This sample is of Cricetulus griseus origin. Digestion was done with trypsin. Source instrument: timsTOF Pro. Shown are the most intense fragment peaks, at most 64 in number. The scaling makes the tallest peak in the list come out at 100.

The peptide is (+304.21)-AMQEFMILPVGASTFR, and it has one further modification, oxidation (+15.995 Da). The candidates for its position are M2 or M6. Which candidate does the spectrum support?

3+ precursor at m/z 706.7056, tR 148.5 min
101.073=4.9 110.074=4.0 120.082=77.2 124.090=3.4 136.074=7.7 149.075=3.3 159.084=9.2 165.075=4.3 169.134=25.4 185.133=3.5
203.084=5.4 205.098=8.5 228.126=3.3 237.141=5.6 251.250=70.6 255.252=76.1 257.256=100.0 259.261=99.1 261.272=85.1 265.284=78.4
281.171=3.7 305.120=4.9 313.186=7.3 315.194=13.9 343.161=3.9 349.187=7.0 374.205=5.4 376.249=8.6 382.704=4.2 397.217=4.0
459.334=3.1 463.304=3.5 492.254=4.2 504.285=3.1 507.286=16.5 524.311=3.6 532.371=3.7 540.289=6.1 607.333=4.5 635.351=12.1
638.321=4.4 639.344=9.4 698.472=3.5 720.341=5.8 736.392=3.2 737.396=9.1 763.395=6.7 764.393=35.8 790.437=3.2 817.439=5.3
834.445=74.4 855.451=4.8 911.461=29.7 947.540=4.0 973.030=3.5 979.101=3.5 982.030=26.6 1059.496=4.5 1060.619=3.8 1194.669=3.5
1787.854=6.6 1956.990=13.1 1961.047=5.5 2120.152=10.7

Result: site M6, (+304.21)-AMQEFM(+15.99)ILPVGASTFR. ion(s): b_2 at 507.286, b_4 at 764.393 and b_5 at 911.461 | fits: M6 | does not fit: M2.

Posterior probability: 0.99
Identified fragments: 120.082 is immonium F | 376.249 is b_1 | 492.254 is y_4-H2O | 507.286 is b_2 | 635.351 is b_3 | 638.321 is y_6 | 737.396 is y_7 | 764.393 is b_4 | 834.445 is y_8 | 911.461 is b_5 | 947.540 is y_9 | 1060.619 is y_10